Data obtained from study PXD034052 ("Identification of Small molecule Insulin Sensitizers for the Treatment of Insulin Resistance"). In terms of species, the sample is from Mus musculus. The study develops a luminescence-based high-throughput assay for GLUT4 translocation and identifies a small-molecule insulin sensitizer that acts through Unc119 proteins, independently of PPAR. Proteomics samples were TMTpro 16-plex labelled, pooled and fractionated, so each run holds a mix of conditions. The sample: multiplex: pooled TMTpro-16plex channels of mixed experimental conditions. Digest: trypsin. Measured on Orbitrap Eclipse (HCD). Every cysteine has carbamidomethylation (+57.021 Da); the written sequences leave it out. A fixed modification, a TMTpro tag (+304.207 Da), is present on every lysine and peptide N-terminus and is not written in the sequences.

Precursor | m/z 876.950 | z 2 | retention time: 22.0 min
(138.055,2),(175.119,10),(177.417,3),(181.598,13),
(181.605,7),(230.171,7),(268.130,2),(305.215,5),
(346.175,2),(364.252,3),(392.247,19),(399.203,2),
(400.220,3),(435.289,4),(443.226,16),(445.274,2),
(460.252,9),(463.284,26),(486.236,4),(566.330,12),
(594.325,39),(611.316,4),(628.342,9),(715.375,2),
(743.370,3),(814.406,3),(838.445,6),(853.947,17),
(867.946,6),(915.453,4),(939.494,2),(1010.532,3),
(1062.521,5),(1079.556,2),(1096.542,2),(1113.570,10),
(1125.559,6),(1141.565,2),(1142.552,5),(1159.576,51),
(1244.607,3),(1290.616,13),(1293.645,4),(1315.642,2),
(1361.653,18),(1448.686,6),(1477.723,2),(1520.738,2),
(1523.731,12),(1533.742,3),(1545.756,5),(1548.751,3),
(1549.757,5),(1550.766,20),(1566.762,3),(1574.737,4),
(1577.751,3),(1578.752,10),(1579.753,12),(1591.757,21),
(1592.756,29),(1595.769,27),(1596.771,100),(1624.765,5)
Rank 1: SAMPFTAS[+27.9949]PAPSTR
Est. probability: 90%
Other contenders: -
Mods: formylation on S8 | Chemical formula: C70[13C]7H122N18[15N]2O24S | Calculated mass: 1751.8837 Da | Matched intensity: 45% | Cleavages seen: 11 of 13 | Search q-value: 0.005 | Protein's organism: Mus musculus | Precursor neutral mass: 1751.885 Da | Order not fixed by the main ion series: P9-A10, P11-S12
Peak annotations:
- y11+, 1159.576
- b3+, 594.325
- b2+, 463.284
- b1+, 392.247
- y13+, 1361.653
- y4-NH3+, 443.226
- y12+, 1290.616
- a3+, 566.330
- y1+, 175.119
- y4+, 460.252
- y6+, 628.342
- b5+, 838.445
- precursor-H2O++, 867.946
- b8+, 1125.559
- y11-NH3+, 1142.552
- tag ion, 305.215
- y10+, 1062.521
- b10+, 1293.645
- y9+, 915.453
- y6-NH3+, 611.316
- a2+, 435.289
- b7+, 1010.532
- a1+, 364.252
- y7+, 743.370
- y8+, 814.406
- b12+, 1477.723
- b6+, 939.494
- y11-H2O+, 1141.565
- y3-NH3+, 346.175
- b2-H2O+, 445.274